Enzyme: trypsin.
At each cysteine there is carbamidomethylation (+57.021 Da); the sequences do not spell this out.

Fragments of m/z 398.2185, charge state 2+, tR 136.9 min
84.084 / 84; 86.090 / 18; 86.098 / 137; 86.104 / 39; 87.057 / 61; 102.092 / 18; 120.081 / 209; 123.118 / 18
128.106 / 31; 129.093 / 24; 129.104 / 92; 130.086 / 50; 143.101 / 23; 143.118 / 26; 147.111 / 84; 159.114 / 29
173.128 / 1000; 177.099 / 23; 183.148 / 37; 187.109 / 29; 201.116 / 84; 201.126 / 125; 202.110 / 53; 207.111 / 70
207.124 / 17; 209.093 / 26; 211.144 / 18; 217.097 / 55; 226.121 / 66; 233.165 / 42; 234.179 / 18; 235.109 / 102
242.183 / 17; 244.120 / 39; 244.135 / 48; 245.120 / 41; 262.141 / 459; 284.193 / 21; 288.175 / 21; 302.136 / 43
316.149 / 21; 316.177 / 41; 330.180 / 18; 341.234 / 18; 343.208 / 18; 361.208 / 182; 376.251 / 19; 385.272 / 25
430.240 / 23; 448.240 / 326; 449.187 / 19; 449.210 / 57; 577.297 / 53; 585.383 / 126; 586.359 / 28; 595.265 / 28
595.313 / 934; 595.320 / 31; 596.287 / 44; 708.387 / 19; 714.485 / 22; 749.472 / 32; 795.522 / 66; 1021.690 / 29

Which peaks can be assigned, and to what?
- y1, 147.111
- y2, 262.141
- y3, 361.208
- y4, 448.240
- y5, 595.313
- y6, 708.387
- b2, 201.126
- y1-H2O, 129.104
- y1-NH3, 130.086
- y2-H2O, 244.135
- y2-NH3, 245.120
- y3-H2O, 343.208
- y4-H2O, 430.240
- y5-H2O, 577.297
- b3-H2O, 330.180
- a2, 173.128
- int(SV-CO), 159.114
- int(SV), 187.109
- int(FS-CO), 207.111
- int(FS-H2O), 217.097
- int(FS), 235.109
- int(SVD), 302.136
- int(FSVD), 449.210
- K-NH3 immonium, 84.084
- L/I immonium, 86.098
- F immonium, 120.081

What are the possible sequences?
1. SLFSVDK 0.99

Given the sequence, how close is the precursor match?
Calculated m/z 398.2160 implies an error of +6.3 ppm.

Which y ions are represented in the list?
y1, y2, y3, y4, y5 and y6.

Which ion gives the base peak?
m/z 173.128: a2, the first 2 residues (SL), charge 1+, minus CO.

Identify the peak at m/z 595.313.
The ion observed at m/z 595.313 is y5. It represents the last 5 residues (FSVDK), charge 1+.